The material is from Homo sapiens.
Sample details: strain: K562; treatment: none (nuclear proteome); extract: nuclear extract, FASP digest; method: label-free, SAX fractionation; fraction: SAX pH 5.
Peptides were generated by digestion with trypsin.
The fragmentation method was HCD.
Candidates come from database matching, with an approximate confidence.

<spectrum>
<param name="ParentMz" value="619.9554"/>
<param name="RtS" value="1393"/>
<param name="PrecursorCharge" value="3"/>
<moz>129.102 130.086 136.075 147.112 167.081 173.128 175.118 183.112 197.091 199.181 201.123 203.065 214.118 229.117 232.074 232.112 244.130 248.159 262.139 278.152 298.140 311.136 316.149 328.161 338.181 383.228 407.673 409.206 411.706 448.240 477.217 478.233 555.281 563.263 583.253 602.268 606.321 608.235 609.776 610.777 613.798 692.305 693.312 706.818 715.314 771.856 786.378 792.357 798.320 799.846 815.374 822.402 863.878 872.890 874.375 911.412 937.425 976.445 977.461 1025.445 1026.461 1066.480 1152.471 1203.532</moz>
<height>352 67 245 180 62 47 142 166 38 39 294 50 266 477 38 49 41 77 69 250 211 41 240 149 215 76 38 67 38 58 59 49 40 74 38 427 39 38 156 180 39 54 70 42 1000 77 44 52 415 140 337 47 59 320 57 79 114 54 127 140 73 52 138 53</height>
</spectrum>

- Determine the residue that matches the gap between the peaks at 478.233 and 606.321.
  The peaks are 128.088 apart, matching lysine (K) with residue mass 128.095.

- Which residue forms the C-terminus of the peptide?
  Lysine, i.e. K.

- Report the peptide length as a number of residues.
  It contains 16 residues.

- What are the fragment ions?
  {"147.11": "y_1 +K", "278.15": "y_2 +M", "478.23": "y_4 +AE", "606.32": "y_5 +K", "822.40": "y_7 +SE", "411.71": "y_7^2", "937.43": "y_8 +D", "1066.48": "y_9 +E", "1203.53": "y_10 +H", "602.27": "y_10^2", "715.31": "y_12^2 +PE", "771.86": "y_13^2 +L", "815.37": "y_14^2 +S", "872.89": "y_15^2 +D", "229.12": "b_2 +LD", "316.15": "b_3 +S", "129.10": "y_1-18", "130.09": "y_1-17", "863.88": "y_15-18^2", "298.14": "b_3-18", "201.12": "a_2", "203.07": "internal DS"}

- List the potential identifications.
    LDSLPEHEDSEKAEMK: 99%